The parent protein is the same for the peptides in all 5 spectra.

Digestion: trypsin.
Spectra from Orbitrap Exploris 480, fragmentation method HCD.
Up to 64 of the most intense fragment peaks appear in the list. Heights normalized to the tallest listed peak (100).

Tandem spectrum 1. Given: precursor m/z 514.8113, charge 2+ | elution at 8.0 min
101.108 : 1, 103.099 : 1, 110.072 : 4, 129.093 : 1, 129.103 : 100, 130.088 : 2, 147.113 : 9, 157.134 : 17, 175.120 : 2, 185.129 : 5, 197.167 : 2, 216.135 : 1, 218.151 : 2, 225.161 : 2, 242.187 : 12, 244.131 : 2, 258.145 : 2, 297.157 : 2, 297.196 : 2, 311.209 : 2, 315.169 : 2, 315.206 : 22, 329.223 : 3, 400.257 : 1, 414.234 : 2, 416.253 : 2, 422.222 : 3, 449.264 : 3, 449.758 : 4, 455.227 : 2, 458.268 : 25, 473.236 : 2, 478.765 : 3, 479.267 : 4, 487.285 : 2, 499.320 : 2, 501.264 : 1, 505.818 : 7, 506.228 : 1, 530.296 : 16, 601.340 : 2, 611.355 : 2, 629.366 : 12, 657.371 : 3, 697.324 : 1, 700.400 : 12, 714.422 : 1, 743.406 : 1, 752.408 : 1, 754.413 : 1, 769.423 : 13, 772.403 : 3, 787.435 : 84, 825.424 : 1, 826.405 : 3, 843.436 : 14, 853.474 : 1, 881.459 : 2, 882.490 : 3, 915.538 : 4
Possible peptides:
  IKSAVGGTPAK | very strong
Matched peaks:
m/z 129.103: y1-H2O
m/z 787.435: y9
m/z 458.268: y10²⁺
m/z 315.206: y3
m/z 530.296: y6
m/z 769.423: y9-H2O
m/z 242.187: b2
m/z 629.366: y7
m/z 700.400: y8
m/z 147.113: y1
m/z 915.538: y10
m/z 449.758: y10-NH3²⁺
m/z 449.264: y10-H2O²⁺
m/z 329.223: b3
m/z 130.088: y1-NH3
m/z 225.161: b2-NH3
m/z 416.253: y4
m/z 258.145: internal SAV
m/z 297.196: y3-H2O
m/z 315.169: internal SAVG
m/z 218.151: y2
m/z 499.320: b5
m/z 311.209: b3-H2O
m/z 611.355: y7-H2O
m/z 714.422: b8
m/z 216.135: internal KS
m/z 400.257: b4
m/z 101.108: immonium K
Likely interfering peptide: ALADRPQEK (2+, m/z 514.28): b2 185.129, y5 657.371, b7 752.408, y6 772.403, y7 843.436

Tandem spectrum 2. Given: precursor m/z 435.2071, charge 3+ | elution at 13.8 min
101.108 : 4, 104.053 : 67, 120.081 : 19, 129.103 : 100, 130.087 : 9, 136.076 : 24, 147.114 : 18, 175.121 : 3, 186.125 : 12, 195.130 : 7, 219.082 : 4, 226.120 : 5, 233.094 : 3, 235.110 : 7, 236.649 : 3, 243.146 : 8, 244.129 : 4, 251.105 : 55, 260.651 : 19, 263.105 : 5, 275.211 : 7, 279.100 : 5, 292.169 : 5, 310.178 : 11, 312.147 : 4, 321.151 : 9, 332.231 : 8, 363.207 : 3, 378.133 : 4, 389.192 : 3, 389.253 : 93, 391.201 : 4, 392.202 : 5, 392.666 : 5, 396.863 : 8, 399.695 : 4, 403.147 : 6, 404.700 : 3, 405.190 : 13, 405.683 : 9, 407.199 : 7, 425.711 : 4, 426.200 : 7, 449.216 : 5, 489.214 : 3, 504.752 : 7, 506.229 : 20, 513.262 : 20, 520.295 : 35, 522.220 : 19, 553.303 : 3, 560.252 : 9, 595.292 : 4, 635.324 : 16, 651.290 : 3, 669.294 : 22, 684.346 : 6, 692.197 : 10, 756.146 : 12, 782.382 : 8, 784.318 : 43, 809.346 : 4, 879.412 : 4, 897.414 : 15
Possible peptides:
  DYKDFDMGGKK | very strong
Matched peaks:
m/z 129.103: y1-H2O
m/z 389.253: y4
m/z 104.053: immonium M
m/z 251.105: a2
m/z 784.318: b6
m/z 520.295: y5
m/z 136.076: immonium Y
m/z 669.294: b5
m/z 506.229: internal KDFD
m/z 513.262: y9²⁺
m/z 260.651: y5²⁺
m/z 120.081: immonium F
m/z 522.220: b4
m/z 147.114: y1
m/z 635.324: y6
m/z 897.414: y8
m/z 186.125: internal GK
m/z 130.087: y1-NH3
m/z 332.231: y3
m/z 396.863: y10³⁺
m/z 782.382: y7
m/z 243.146: internal GGK
m/z 195.130: y4²⁺
m/z 235.110: internal DF-CO
m/z 504.752: y9-NH3²⁺
m/z 275.211: y2
m/z 407.199: b3
m/z 263.105: internal DF
m/z 449.216: y8²⁺
m/z 292.169: internal YK
m/z 392.666: b6²⁺
m/z 279.100: b2
m/z 101.108: immonium K
m/z 879.412: y8-H2O
m/z 244.129: internal KD
m/z 378.133: internal DFD
m/z 391.201: internal KDF
m/z 651.290: b5-H2O
m/z 389.192: b3-H2O

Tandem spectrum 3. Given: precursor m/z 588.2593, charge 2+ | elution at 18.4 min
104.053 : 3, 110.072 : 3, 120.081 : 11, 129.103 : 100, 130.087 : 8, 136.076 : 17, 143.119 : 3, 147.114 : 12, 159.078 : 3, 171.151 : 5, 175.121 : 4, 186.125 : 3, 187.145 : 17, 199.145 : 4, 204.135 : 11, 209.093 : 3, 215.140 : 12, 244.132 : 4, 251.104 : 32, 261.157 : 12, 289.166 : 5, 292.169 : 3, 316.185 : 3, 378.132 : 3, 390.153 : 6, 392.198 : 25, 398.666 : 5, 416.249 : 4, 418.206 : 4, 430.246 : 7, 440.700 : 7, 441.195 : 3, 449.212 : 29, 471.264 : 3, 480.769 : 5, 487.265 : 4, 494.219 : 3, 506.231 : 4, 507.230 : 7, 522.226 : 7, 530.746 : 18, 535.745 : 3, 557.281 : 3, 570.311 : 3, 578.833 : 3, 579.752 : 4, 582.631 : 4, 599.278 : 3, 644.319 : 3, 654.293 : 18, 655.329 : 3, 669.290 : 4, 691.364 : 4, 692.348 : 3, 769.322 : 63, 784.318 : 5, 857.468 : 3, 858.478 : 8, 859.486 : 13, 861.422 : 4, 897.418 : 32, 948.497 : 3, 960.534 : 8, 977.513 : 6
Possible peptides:
  DYKDFDMGGK | very strong
Matched peaks:
m/z 129.103: y1-H2O
m/z 769.322: y7
m/z 251.104: a2
m/z 897.418: y8
m/z 449.212: y8²⁺
m/z 392.198: y4
m/z 530.746: y9²⁺
m/z 654.293: y6
m/z 136.076: immonium Y
m/z 261.157: y3
m/z 147.114: y1
m/z 120.081: immonium F
m/z 204.135: y2
m/z 130.087: y1-NH3
m/z 507.230: y5
m/z 440.700: y8-NH3²⁺
m/z 522.226: b4
m/z 784.318: b6
m/z 669.290: b5
m/z 506.231: internal KDFD
m/z 244.132: y3-NH3
m/z 186.125: y2-H2O
m/z 104.053: immonium M
m/z 292.169: internal YK
m/z 378.132: internal DFD

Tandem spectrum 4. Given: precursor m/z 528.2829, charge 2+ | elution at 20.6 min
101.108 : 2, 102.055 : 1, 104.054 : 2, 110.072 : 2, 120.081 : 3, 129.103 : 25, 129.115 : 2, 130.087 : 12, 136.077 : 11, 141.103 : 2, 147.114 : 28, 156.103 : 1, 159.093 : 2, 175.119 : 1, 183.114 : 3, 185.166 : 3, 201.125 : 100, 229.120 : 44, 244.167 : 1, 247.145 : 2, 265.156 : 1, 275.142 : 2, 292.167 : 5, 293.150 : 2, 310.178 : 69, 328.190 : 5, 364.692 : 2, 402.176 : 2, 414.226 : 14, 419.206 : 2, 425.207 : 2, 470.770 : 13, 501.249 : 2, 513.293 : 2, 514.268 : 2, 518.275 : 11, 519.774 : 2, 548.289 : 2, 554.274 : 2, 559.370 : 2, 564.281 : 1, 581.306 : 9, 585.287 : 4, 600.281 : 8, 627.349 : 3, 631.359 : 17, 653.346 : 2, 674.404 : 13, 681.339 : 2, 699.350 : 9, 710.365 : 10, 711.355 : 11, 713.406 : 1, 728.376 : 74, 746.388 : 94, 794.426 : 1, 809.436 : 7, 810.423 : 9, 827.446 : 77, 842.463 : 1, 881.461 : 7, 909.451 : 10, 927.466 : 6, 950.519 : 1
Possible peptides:
  DLVFRDYK | very strong
Matched peaks:
m/z 201.125: a2
m/z 746.388: b6
m/z 827.446: y6
m/z 728.376: y5
m/z 310.178: y2
m/z 229.120: b2
m/z 147.114: y1
m/z 129.103: y1-H2O
m/z 631.359: b5
m/z 414.226: y6²⁺
m/z 470.770: y7²⁺
m/z 130.087: y1-NH3
m/z 518.275: internal VFRD
m/z 136.077: immonium Y
m/z 711.355: y5-NH3
m/z 710.365: y5-H2O
m/z 909.451: b7
m/z 810.423: y6-NH3
m/z 581.306: y4
m/z 881.461: a7
m/z 809.436: y6-H2O
m/z 292.167: y2-H2O
m/z 328.190: b3
m/z 120.081: immonium F
m/z 419.206: internal FRD
m/z 101.108: immonium K
m/z 293.150: y2-NH3
m/z 364.692: y5²⁺
m/z 519.774: p-NH3²⁺
m/z 425.207: y3
m/z 129.115: immonium R
m/z 247.145: internal VF
m/z 564.281: y4-NH3

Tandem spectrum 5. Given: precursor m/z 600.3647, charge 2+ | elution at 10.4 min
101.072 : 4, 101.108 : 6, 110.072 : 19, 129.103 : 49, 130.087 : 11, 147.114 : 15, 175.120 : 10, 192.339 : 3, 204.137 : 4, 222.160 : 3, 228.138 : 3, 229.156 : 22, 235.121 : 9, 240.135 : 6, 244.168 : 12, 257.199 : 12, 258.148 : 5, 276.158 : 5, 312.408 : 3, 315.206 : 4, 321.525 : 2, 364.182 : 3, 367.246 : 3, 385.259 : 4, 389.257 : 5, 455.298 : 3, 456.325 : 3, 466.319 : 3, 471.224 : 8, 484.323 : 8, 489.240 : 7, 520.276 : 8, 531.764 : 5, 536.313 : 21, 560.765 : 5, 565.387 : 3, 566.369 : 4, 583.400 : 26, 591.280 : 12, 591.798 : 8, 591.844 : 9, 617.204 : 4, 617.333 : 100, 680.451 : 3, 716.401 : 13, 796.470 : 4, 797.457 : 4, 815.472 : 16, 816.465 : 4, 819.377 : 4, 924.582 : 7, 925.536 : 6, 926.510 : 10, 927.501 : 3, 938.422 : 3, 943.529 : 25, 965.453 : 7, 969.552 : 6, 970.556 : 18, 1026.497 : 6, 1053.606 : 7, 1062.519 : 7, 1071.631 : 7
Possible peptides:
  KKQVVPPFEK | very strong
Matched peaks:
m/z 617.333: y5
m/z 129.103: y1-H2O
m/z 583.400: b5
m/z 943.529: y8
m/z 536.313: y9²⁺
m/z 815.472: y7
m/z 147.114: y1
m/z 716.401: y6
m/z 257.199: b2
m/z 130.087: y1-NH3
m/z 926.510: y8-NH3
m/z 591.844: p-NH3²⁺
m/z 520.276: y4
m/z 484.323: b4
m/z 471.224: internal PPFE
m/z 924.582: b8
m/z 1053.606: b9
m/z 1071.631: y9
m/z 101.108: a1
m/z 389.257: b7²⁺
m/z 276.158: y2
m/z 258.148: y2-H2O
m/z 797.457: y7-H2O
m/z 566.369: b5-NH3
m/z 101.072: immonium Q
m/z 385.259: b3
m/z 565.387: b5-H2O
m/z 367.246: b3-H2O
m/z 680.451: b6
m/z 466.319: b4-H2O
m/z 455.298: internal KQVV
m/z 228.138: internal QV

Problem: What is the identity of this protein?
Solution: inorganic diphosphatase (C3Y92_11915, A0A4P6HRG7, Solidesulfovibrio carbinolicus).

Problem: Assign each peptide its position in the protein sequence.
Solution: IKSAVGGTPAK (186-196), DLVFRDYK (197-204), DYKDFDMGGK (202-211), DYKDFDMGGKK (202-212), KKQVVPPFEK (294-303).

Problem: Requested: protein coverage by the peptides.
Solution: Coverage 12% (37/306 residues).